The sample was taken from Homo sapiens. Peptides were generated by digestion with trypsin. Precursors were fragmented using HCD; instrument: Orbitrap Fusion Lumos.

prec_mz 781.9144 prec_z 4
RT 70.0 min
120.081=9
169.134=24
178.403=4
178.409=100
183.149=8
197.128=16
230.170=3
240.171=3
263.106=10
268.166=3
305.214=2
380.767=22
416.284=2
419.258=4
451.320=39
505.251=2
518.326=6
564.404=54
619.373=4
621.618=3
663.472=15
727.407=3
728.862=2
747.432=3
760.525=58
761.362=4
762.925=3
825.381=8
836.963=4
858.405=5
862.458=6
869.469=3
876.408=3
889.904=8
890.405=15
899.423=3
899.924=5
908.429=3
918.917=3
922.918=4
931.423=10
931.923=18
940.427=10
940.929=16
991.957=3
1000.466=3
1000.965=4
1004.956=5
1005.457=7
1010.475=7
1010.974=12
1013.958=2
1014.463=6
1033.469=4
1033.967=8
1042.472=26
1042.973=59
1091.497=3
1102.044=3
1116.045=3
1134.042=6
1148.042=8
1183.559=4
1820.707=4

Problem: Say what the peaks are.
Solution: Imm-F 120.081, int(PV-CO) 169.134, int(PV) 197.128, int(GPL) 268.166, whole tag 305.214, y4++ 380.767, y5++ 416.284, b1 419.258, y1 451.320, b2 518.326, y2 564.404, b3 619.373, y3 663.472, b4 747.432, y4 760.525, b11++ 825.381, b5 862.458, b12++ 889.904, b12++ isotope 890.405, b13-H2O++ 931.423, b13-NH3++ 931.923, b13++ 940.427, b13++ isotope 940.929, b14-H2O++ 1004.956, b14-NH3++ 1005.457, b14++ 1013.958, b15-H2O++ 1033.469, b15-NH3++ 1033.967, b15++ 1042.472, b15++ isotope 1042.973

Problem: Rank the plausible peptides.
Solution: {"(tmtpro)-NVTQDM(ox)LC(cam)THEETFGPLAPVIK(tmtpro)": "99%"}

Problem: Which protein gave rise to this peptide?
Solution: Succinate-semialdehyde dehydrogenase, mitochondrial (ALDH5A1, P51649), residues 427 to 448.

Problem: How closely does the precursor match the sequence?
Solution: Error in ppm: +1.8 (calculated m/z 781.9130).

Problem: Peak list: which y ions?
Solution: y1, y2, y3, y4 and y5.

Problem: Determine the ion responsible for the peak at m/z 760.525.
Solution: You are looking at y4 at m/z 760.525, which corresponds to the last 4 residues (PVIK), charge 1+.